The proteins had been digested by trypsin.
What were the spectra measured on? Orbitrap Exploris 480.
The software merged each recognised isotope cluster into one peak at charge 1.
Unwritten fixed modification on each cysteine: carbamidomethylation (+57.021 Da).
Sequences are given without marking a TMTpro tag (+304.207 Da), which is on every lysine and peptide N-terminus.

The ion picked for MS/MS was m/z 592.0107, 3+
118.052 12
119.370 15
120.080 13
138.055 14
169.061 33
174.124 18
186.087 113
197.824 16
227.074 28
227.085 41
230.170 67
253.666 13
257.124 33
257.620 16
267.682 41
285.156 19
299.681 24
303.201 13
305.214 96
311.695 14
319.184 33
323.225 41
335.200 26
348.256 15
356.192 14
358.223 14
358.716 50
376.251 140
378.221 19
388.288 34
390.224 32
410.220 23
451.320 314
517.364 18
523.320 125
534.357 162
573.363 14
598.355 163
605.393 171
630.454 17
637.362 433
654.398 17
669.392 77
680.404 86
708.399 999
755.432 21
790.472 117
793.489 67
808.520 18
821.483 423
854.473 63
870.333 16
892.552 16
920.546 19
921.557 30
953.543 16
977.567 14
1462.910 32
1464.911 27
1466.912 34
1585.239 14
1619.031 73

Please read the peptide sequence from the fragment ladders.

In neutral form, the 3+ precursor at m/z 592.0107 has a mass of 1773.010 Da.

y series from the C-terminal end, starting value H2O + H+ (19.018):
y1 451.320: +432.302 = K(+304.21)
y2 598.355: +147.035 = M(+15.99)
y3 669.392: +71.037 = A
y5 854.473: +185.081 = a mass that would fit A + N, or G + Q
y6 953.543: +99.070 = V
Spacing between the final y ion and MH+: 820.47 = a gap of unknown composition

b ladder from the N-terminus, baseline proton = 1.007:
b1 376.251: +375.244 = A with the terminal +304.21
b2 523.320: +147.069 = F
b3 637.362: +114.042 = N
b4 708.399: +71.037 = A
b5 821.483: +113.084 = L/I
b6 920.546: +99.063 = V
b7 977.567: +57.021 = G

Between the cleavages of b 977.567 and y 669.392, by the precursor mass: 128.07 = Q

The matched peptide reads AFNALVGQAM[+15.9949]K and has a calculated mass of 1773.010 Da. The steps do not tell L from I, so the letters chosen there are not shown by the ladders.

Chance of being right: 0.99
Peak labels: 120.080 imm. F | 186.087 internal NA | 257.124 internal GQA | 267.682 y2-CH4SO^2 | 285.156 internal VGQ | 299.681 y2^2 | 303.201 y3-CH4SO^2 | 305.214 intact tag | 335.200 y3^2 | 348.256 a1 | 356.192 internal VGQA | 376.251 b1 | 451.320 y1 | 523.320 b2 | 534.357 y2-CH4SO | 598.355 y2 | 605.393 y3-CH4SO | 637.362 b3 | 669.392 y3 | 680.404 a4 | 708.399 b4 | 790.472 y5-CH4SO | 793.489 a5 | 821.483 b5 | 854.473 y5 | 892.552 a6 | 920.546 b6 | 953.543 y6 | 977.567 b7